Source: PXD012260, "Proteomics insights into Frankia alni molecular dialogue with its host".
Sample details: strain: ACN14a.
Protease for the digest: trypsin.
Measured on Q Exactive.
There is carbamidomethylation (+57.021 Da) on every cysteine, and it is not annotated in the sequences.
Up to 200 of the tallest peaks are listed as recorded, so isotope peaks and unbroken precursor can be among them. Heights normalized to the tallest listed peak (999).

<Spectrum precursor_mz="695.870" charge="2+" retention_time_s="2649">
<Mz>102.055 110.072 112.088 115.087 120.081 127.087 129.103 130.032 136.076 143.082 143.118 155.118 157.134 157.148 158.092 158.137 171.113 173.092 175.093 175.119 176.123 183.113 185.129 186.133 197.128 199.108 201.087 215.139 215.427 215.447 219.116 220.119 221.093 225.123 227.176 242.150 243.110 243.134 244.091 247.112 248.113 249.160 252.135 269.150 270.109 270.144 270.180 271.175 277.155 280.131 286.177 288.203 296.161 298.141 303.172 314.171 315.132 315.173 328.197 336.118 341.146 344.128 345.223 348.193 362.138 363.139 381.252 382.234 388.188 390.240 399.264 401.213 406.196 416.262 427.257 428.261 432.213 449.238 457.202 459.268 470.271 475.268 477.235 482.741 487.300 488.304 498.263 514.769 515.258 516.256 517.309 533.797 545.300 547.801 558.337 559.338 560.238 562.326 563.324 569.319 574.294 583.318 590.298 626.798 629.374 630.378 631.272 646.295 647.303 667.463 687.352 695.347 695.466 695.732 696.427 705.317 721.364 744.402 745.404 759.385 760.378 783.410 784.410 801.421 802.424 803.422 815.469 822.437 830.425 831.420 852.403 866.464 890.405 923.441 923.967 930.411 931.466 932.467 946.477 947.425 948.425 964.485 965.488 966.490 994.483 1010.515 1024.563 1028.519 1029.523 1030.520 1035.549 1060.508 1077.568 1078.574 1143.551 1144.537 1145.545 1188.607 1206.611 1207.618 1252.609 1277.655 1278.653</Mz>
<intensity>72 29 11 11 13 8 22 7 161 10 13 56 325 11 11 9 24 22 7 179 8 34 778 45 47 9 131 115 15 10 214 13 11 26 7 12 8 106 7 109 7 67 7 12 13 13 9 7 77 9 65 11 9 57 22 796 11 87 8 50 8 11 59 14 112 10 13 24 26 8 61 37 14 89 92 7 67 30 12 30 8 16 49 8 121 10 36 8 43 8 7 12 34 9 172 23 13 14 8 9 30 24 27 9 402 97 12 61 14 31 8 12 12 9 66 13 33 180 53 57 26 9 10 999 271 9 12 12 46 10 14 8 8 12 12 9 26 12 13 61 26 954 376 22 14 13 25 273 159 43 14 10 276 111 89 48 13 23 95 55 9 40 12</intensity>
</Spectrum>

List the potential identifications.
LAELYGDAAAAGIR 99%

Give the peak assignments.
* 801.421 = y9
* 964.485 = y10
* 314.171 = b3
* 185.129 = b2
* 629.374 = y7
* 965.488 = y10 isotope
* 157.134 = a2
* 1077.568 = y11
* 802.424 = y9 isotope
* 744.402 = y8
* 175.119 = y1
* 558.337 = y6
* 136.076 = imm. Y
* 201.087 = internal AE
* 487.300 = y5
* 215.139 = internal EL-CO
* 1078.574 = y11 isotope
* 243.134 = internal EL
* 630.378 = y7 isotope
* 1206.611 = y12
* 427.257 = b4
* 416.262 = y4
* 315.173 = b3 isotope
* 277.155 = internal LY
* 102.055 = imm. E
* 249.160 = internal LY-CO
* 286.177 = a3
* 399.264 = a4
* 345.223 = y3
* 1207.618 = y12 isotope
* 745.404 = y8 isotope
* 336.118 = internal YGD
* 477.235 = internal AELY
* 186.133 = b2 isotope
* 1277.655 = y13
* 401.213 = y9^2+
* 225.123 = internal EL-H2O
* 388.188 = internal ELY-H2O
* 171.113 = internal GI
* 559.338 = y6 isotope
* 1188.607 = y12-H2O
* 966.490 = y10 2nd isotope
* 173.092 = internal AE-CO
* 406.196 = internal ELY
* 143.118 = internal GI-CO
* 946.477 = y10-H2O
* 242.150 = internal AGI
* 1278.653 = y13 isotope
* 288.203 = y2
* 112.088 = imm. R-NH3
* 115.087 = internal AA-CO
* 158.092 = y1-NH3
* 221.093 = internal YG
* 315.132 = internal GDAA
* 488.304 = y5 isotope
* 143.082 = internal AA
* 158.137 = a2 isotope
* 296.161 = b3-H2O
* 783.410 = y9-H2O
* 803.422 = y9 2nd isotope
* 482.741 = y10^2+
* 328.197 = y3-NH3
* 176.123 = y1 isotope
* 470.271 = y5-NH3
* 687.352 = precursor-NH3^2+
* 428.261 = b4 isotope
* 244.091 = internal GDA
* 271.175 = y2-NH3
Probable second peptide in the scan: M(+15.99)VDPTALMNPER (2+, m/z 695.33): b2 247.112, b3 362.138, y4 515.258, b5 560.238, b6 631.272, y5 646.295, y6 759.385, y7 830.425, y8 931.466, y9 1028.519, y10 1143.551